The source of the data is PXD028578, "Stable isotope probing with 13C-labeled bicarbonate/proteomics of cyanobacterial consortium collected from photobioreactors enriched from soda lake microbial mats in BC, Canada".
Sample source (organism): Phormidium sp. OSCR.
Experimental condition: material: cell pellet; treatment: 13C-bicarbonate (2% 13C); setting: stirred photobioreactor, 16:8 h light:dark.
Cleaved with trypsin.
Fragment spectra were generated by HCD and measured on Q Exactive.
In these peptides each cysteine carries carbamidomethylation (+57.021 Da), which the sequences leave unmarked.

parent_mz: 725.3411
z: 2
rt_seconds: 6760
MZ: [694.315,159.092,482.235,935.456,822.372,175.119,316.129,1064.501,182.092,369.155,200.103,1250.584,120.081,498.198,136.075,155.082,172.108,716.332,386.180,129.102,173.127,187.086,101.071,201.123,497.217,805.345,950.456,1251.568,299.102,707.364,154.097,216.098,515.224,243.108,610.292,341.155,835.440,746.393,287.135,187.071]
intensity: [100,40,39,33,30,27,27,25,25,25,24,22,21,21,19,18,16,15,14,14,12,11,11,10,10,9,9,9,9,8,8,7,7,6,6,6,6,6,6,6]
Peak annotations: 101.071 -> a1; 136.075 -> Y immonium; 159.092 -> W immonium; 172.108 -> a2; 175.119 -> y1; 182.092 -> b2-H2O; 200.103 -> b2; 316.129 -> internal WE; 369.155 -> b3-NH3; 386.180 -> b3; 482.235 -> y4; 497.217 -> b4-H2O; 498.198 -> b4-NH3; 515.224 -> b4; 610.292 -> b5-H2O; 694.315 -> y6; 716.332 -> precursor-H2O(2+); 805.345 -> y7-NH3; 822.372 -> y7; 935.456 -> y8; 1064.501 -> y9; 1250.584 -> y10
Hits:
#1 QAWELQPDGSYR [0.99]
Modified residues: none
Molecular formula: C64H92N18O21
Share of listed intensity explained: 76%
Backbone bonds with an ion: 7 of 11
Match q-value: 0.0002
Neutral mass: 1448.668 Da
Order not fixed by the main ion series: Q1-A2, P7-D8, G9-Y11